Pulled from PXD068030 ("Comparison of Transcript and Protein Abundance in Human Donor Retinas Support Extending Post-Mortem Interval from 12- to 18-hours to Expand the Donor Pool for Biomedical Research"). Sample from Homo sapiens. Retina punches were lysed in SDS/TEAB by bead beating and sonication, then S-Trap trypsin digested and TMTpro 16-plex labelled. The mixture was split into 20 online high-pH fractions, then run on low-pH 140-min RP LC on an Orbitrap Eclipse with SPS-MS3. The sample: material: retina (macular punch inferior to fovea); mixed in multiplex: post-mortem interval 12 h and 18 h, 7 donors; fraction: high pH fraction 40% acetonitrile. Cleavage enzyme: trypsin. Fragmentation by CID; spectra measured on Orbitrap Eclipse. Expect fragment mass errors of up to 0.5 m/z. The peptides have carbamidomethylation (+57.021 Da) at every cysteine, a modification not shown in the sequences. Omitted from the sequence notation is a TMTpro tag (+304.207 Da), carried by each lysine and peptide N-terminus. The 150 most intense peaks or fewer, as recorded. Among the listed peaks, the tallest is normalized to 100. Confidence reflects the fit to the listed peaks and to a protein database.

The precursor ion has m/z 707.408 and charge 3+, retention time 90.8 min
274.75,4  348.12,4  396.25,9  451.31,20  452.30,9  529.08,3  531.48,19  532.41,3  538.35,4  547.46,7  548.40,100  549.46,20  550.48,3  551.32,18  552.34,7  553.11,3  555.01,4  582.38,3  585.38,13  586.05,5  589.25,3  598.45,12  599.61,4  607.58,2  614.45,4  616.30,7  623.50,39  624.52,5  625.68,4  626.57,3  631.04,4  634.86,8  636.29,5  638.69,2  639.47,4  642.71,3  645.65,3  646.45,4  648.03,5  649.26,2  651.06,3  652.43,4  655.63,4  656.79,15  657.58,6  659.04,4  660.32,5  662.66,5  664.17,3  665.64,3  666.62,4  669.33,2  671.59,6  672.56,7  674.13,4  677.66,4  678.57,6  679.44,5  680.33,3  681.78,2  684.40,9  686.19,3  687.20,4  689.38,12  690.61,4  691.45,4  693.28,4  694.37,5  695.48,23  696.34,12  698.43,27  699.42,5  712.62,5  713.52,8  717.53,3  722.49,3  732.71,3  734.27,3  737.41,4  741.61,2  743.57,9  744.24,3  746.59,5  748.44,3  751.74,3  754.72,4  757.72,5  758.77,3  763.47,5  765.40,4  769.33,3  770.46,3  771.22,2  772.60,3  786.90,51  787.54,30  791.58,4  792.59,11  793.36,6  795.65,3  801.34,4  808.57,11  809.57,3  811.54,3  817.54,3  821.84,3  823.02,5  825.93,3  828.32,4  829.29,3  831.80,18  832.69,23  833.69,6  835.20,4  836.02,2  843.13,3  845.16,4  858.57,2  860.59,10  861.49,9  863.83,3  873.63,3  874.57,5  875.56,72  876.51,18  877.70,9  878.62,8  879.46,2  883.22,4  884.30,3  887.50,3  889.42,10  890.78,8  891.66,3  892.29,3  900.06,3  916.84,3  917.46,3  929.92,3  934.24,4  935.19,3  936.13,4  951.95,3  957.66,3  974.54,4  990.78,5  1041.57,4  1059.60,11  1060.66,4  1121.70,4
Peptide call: FPYYPSPGVLFPK
P(correct): 99%
Chemical formula: C94[13C]14H156N16[15N]4O23; Calculated monoisotopic mass: 2119.2003 Da; Intensity explained: 37%; Bond coverage: 6 of 12; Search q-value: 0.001; Protein's organism: Homo sapiens; Neutral mass: 2119.202 Da; Cleavage: one end was not made by the enzyme
What each peak is: 451.31 -> y1, 548.40 -> y2, 598.45 -> b8-H2O++, 623.50 -> y9++, 656.79 -> b9++, 684.40 -> a3, 695.48 -> y3, 696.34 -> y3 13C, 713.52 -> b10++, 786.90 -> b11++ or y11++, 808.57 -> y4, 809.57 -> y4 13C, 875.56 -> b4, 876.51 -> b4 13C, 1059.60 -> b6, 1060.66 -> b6 13C